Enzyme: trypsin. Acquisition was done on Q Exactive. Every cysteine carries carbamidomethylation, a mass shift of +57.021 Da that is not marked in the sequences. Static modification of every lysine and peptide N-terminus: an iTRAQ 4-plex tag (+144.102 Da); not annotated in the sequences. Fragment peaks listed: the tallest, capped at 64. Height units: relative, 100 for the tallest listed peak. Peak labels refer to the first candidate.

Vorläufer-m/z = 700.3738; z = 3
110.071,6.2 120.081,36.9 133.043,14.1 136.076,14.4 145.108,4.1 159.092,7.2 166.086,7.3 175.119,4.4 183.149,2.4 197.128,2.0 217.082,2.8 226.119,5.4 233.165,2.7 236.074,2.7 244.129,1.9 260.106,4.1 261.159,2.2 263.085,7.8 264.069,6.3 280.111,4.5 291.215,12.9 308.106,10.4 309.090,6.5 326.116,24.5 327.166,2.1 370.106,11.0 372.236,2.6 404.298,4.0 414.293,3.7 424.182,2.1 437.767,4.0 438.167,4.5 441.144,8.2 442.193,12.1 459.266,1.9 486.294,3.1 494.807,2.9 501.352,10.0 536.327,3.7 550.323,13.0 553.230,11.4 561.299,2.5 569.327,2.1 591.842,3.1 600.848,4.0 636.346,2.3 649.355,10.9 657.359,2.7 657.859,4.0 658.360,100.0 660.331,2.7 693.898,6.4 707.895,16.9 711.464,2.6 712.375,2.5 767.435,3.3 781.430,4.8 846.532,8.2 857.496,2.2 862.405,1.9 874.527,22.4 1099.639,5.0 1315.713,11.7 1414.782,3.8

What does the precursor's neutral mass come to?
Taking the proton mass 1.00728 off the m/z and then multiplying by 3 gives 2098.100 Da.

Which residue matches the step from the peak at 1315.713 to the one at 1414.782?
The residue mass of valine (V) is 99.068, which matches the gap of 99.069.

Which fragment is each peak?
166.09 (y1 +F), 326.12 (y2 +C), 414.29 (b2 +LR), 711.46 (b5 +PLS), 874.53 (b6 +Y), 437.77 (b6^2), 486.29 (b7^2 +P), 1099.64 (b8 +Q), 550.32 (b8^2), 600.85 (b9^2 +T), 1315.71 (b10 +D), 658.36 (b10^2), 1414.78 (b11 +V), 707.90 (b11^2), 781.43 (b12^2 +F), 308.11 (y2-H2O), 857.50 (b6-NH3), 591.84 (b9-H2O^2), 649.36 (b10-H2O^2), 846.53 (a6), 217.08 (int(TD)), 226.12 (int(PQ)), 233.17 (int(FL-CO)), 260.11 (int(VC)), 261.16 (int(FL)), 327.17 (int(PQT)), 442.19 (int(PQTD)), 120.08 (immonium F), 133.04 (immonium C(cam)), 136.08 (immonium Y), 145.11 (tag ion)

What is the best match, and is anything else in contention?
1) LRPLSYPQTDVFLVCF, probability 0.99